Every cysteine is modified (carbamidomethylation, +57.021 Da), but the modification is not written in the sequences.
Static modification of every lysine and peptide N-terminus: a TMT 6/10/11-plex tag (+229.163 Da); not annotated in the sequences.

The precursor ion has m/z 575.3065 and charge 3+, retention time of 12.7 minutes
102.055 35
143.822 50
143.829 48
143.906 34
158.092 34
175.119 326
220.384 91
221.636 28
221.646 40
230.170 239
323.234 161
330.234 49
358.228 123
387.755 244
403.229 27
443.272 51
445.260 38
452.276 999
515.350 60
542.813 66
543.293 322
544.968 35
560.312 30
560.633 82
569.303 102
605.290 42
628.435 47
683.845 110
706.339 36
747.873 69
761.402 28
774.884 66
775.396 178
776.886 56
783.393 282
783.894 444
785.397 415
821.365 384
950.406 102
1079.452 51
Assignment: QSCTDEELKR
Chance of being right: 99%
Modified residues: only the fixed ones
Elemental formula: C65[13C]8H124N18[15N]2O25S
Monoisotopic mass: 1722.8976 Da
Precursor error: +0.0 ppm
Neutral mass: 1722.898 Da
Order not shown by the fragments: L8-K9
Fragment ions: 452.276 y5++; 821.365 b5; 175.119 y1; 387.755 y4++; 230.170 cleaved tag; 775.396 b9++; 323.234 y3++; 358.228 b1; 683.845 y9++; 569.303 parent-H2O+++; 950.406 b6; 515.350 y2-NH3; 1079.452 b7; 443.272 y5-H2O++; 330.234 a1; 628.435 y3-NH3; 605.290 b3; 445.260 b2; 706.339 b4; 102.055 imm. E; 158.092 y1-NH3; 560.312 y7++

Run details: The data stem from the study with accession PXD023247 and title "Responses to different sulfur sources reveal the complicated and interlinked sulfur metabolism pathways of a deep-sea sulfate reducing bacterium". The material is from Oceanidesulfovibrio marinus. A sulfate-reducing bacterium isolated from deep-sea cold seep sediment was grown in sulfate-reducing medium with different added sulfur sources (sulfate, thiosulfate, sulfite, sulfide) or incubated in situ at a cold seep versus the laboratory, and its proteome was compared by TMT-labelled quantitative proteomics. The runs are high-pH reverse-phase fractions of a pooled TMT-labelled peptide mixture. The sample: run type: fraction series; strain: CS1; material: cells. The proteins had been digested by trypsin. MS/MS on Q Exactive Plus, fragmentation by HCD.